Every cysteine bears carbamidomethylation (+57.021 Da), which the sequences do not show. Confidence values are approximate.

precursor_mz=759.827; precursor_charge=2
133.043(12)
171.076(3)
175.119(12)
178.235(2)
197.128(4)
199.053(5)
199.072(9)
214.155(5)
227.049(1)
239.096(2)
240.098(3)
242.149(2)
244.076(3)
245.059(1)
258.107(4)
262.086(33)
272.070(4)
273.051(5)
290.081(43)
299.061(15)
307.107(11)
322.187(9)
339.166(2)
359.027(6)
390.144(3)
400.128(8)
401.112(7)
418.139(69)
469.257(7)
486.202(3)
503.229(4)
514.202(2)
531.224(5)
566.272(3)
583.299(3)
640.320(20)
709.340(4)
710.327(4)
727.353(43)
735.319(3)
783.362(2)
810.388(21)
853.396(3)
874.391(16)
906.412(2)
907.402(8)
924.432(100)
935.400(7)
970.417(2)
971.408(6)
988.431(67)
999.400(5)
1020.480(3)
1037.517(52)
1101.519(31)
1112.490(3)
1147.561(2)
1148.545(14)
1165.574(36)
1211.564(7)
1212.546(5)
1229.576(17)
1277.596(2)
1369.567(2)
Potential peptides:
#1 CEQINM[Oxidation]SGNFFR (high)
Mods: oxidation on M6
Molecular formula: C63H95N19O21S2
Bond coverage: 10 of 11
Taxon: Trichoplusia ni
Order not shown by the fragments: C1-E2
Peak annotations: y_1 at 175.119, y_2 at 322.187, y_3 at 469.257, y_4 at 583.299, y_5 at 640.320, y_6 at 727.353, y_7 at 874.391, y_8 at 988.431, y_9 at 1101.519, y_10 at 1229.576, b_2 at 290.081, b_3 at 418.139, b_4 at 531.224, y_4-NH3 at 566.272, y_6-H2O at 709.340, y_6-NH3 at 710.327, y_7-CH4SO at 810.388, y_8-CH4SO at 924.432, y_8-H2O at 970.417, y_8-NH3 at 971.408, y_8-NH3++ at 486.202, y_9-CH4SO at 1037.517, y_10-CH4SO at 1165.574, y_10-H2O at 1211.564, y_10-NH3 at 1212.546, b_2-H2O at 272.070, b_3-H2O at 400.128, b_3-NH3 at 401.112, b_4-NH3 at 514.202, a_1 at 133.043, a_2 at 262.086, a_3 at 390.144, a_4 at 503.229, internal QI-CO at 214.155, internal EQ-H2O at 240.098, internal QI at 242.149, internal EQ at 258.107

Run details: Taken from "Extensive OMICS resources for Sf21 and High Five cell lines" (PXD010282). Species in the dataset: Spodoptera frugiperda and Trichoplusia ni. Conditions of this sample: strain: High Five; material: cells; extract: tryptic peptides, high pH reversed-phase prefractionated; method: MaxQuant Andromeda peak list, HCD FTMS. Peptides were generated by digestion with trypsin. Fragment m/z values are singly charged equivalents where a charge could be assigned, and as recorded otherwise.